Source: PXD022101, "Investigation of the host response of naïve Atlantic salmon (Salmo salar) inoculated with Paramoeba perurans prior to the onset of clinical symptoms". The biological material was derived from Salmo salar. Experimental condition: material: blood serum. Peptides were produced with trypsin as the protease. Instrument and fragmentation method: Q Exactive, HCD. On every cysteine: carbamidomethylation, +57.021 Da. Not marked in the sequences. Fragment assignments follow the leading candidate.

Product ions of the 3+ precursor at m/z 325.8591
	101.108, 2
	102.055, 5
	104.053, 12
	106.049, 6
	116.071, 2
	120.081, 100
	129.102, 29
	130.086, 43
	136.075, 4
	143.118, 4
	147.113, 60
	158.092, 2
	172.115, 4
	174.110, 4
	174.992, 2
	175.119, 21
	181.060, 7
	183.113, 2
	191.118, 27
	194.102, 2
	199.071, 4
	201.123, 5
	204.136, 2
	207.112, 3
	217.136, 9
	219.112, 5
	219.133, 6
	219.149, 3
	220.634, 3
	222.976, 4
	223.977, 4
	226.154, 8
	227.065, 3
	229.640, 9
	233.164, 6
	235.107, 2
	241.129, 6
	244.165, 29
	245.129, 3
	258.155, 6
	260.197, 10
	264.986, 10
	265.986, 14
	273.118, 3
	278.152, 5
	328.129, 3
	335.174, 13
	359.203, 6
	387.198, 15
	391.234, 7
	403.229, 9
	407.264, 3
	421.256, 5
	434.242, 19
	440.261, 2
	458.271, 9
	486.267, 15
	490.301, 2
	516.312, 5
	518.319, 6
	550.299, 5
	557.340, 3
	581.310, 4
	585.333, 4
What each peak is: K immonium (101.108), E immonium (102.055), F immonium (120.081), y(1)-H2O+ (129.102), y(1)-NH3+ (130.086), y(1)+ (147.113), b(3)++ (194.102), y(2)-H2O+ (226.154), b(2)-NH3+ (241.129), y(2)+ (244.165), FP internal (245.129), b(2)+ (258.155), a(3)+ (359.203), b(3)+ (387.198), y(3)+ (391.234), a(4)+ (458.271), b(4)+ (486.267), y(4)+ (490.301), a(5)+ (557.340), b(5)+ (585.333)
Possible sequences:
* TREVVFPK: 99%
Molecular formula: C45H74N12O12
Monoisotopic mass: 974.5549 Da
Error: +0.6 ppm
Intensity explained: 56%
Cleavages seen: 6 of 7
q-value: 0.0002
Species: Salmo salar
Stretches of unproven order: T1-R2